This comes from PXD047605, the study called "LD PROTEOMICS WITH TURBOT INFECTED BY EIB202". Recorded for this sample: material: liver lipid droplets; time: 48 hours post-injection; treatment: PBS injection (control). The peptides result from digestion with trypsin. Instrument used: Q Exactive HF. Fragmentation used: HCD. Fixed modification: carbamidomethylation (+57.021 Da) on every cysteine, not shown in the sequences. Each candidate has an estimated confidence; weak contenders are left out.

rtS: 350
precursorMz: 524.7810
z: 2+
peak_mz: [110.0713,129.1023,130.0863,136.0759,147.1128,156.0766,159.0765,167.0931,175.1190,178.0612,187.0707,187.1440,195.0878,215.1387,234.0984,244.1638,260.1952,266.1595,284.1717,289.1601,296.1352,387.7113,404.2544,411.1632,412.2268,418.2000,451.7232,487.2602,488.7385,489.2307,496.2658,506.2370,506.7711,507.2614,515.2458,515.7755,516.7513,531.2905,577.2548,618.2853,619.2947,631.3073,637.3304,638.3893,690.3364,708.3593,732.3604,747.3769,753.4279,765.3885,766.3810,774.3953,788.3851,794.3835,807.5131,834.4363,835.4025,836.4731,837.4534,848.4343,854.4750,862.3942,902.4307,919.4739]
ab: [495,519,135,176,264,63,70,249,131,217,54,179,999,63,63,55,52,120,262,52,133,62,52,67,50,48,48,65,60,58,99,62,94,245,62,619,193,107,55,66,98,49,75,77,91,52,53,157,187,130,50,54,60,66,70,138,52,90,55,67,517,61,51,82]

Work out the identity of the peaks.
195.0878 → b2
515.7755 → prec-18(2+)
129.1023 → y1-18
854.4750 → y7
110.0713 → H immonium
147.1128 → y1
284.1717 → y2
167.0931 → a2
753.4279 → y6
747.3769 → b7-18
130.0863 → y1-17
296.1352 → b3
765.3885 → b7
266.1595 → y2-18
496.2658 → y8(2+)
836.4731 → y7-18
638.3893 → y5
637.3304 → b6
411.1632 → b4
487.2602 → y8-18(2+)
506.2370 → b5-18
837.4534 → y7-17
412.2268 → y3
451.7232 → b8(2+)

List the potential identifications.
{"GHTDLLQHK": "99%"}